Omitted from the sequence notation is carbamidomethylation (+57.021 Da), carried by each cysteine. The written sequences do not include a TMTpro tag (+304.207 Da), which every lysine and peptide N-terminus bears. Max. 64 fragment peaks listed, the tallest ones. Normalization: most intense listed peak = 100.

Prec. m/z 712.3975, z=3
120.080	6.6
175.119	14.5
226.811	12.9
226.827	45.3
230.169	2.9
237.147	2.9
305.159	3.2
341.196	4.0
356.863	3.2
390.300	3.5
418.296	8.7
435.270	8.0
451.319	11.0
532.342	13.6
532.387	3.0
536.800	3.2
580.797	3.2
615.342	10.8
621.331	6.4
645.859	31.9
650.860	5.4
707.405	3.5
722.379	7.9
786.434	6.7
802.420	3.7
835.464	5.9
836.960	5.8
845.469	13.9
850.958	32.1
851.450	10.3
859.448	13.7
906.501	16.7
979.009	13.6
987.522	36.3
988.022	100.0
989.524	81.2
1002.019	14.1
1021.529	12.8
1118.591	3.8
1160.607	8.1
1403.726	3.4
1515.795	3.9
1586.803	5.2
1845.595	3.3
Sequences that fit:
1. LNPSEIRDALTGELFR (prob. 99%)
Modifications: only the fixed ones
Error: -0.0 ppm
Cleavages seen: 11 of 15
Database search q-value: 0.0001
Observed mass: 2134.171 Da
Stretches of unproven order: P3-E5, I6-R7, L14-F15
Assigned peaks: 175.119 -> y1, 435.270 -> y3, 621.331 -> y5, 722.379 -> y6, 835.464 -> y7, 906.501 -> y8, 1021.529 -> y9, 645.859 -> y11^2, 802.420 -> y14^2, 859.448 -> y15^2, 418.296 -> b1, 532.342 -> b2, 845.469 -> b5, 615.342 -> b8^2, 650.860 -> b9^2, 707.405 -> b10^2, 786.434 -> b12^2, 850.958 -> b13^2, 305.159 -> y2-NH3, 1160.607 -> y10-NH3, 580.797 -> y10-NH3^2, 1586.803 -> y14-NH3, 390.300 -> a1, 120.080 -> immonium F

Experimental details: Digestion was done with trypsin. The mass spectrometer used for acquisition was Orbitrap Fusion Lumos.